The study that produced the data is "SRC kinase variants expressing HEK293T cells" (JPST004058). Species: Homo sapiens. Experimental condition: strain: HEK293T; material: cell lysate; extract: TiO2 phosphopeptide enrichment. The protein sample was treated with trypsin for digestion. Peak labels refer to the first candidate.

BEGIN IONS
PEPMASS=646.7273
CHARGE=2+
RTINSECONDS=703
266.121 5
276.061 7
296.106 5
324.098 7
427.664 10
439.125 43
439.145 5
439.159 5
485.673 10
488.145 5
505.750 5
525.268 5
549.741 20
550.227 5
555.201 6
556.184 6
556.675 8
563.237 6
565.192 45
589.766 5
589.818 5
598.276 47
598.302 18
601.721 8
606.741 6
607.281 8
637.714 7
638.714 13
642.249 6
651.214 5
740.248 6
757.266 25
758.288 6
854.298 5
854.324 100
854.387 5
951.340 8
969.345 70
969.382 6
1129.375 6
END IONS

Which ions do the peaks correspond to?
| m/z | ion |
|---|---|
| 296.11 | a2 |
| 324.10 | b2 |
| 427.66 | y6²⁺ |
| 439.13 | b3 |
| 488.15 | C[Carbamidomethyl]DPD internal |
| 555.20 | y3 |
| 556.18 | y8-H2O²⁺ |
| 556.68 | y8-NH3²⁺ |
| 565.19 | y8²⁺ |
| 637.71 | precursor-H2O²⁺ |
| 642.25 | y4 |
| 651.21 | b5 |
| 740.25 | y5-NH3 |
| 757.27 | y5 |
| 854.32 | y6 |
| 951.34 | y7-H2O |
| 969.35 | y7 |
| 1129.38 | y8 |

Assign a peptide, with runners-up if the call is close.
YC[Carbamidomethyl]DPDSY[Phospho]HR
Confidence: confident, 99%

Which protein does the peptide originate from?
Splicing factor U2AF 65 kDa subunit (U2AF2, P26368), residues 463 to 471.

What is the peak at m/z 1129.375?
Ion y8 is the peak at m/z 1129.375: the last 8 residues (CDPDSYHR), charge 1+.

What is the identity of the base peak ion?
The peak at m/z 854.324 belongs to y6, i.e. the last 6 residues (PDSYHR), charge 1+.